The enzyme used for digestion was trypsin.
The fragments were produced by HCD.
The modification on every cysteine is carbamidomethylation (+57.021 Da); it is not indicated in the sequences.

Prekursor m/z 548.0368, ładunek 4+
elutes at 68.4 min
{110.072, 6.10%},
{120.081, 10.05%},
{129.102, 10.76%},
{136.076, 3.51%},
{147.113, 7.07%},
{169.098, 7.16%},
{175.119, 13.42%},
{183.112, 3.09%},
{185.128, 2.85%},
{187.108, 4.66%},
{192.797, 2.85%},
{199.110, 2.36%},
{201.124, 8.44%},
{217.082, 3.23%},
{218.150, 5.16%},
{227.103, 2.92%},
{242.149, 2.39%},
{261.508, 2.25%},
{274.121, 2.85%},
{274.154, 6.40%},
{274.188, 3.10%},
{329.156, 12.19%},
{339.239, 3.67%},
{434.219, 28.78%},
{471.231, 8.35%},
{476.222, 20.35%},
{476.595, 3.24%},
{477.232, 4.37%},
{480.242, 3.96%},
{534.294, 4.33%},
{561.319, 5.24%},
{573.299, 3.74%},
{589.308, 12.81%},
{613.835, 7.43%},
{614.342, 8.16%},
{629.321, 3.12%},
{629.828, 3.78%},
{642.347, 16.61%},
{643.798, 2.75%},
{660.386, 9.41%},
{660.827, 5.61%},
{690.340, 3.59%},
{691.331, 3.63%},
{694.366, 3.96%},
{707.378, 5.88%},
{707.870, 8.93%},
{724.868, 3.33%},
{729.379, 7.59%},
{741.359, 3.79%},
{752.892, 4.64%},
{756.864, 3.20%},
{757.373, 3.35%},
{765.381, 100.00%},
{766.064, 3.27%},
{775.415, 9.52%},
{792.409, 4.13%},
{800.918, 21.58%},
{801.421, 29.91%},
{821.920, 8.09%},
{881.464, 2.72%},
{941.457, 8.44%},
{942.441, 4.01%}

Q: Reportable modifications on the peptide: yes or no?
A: No modifications to list.

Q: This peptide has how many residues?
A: It has 19 residues.

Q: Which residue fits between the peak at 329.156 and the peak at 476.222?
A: Observed 147.066, residue mass 147.068, matched to phenylalanine (F).

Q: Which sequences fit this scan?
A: RGDFIPGLRVDGMDILCVR
P(correct): 0.99

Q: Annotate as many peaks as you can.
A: 175.119 (y1), 274.188 (y2), 434.219 (y3), 274.154 (y4^2), 660.386 (y5), 775.415 (y6), 800.918 (y14^2), 329.156 (b3), 476.222 (b4), 589.308 (b5), 613.835 (b11^2), 642.347 (b12^2), 707.870 (b13^2), 765.381 (b14^2), 821.920 (b15^2), 792.409 (y14-NH3^2), 756.864 (b14-NH3^2), 561.319 (a5), 274.121 (internal-LC), 120.081 (imm(F)), 614.342 (b11^2 isotope), 801.421 (y14^2 isotope)

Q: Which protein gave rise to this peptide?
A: Pyruvate dehydrogenase E1 component subunit alpha, somatic form, mitochondrial (PDHA1, P08559, Homo sapiens), residues 245 to 263; it is shared, with other genes numbering 1.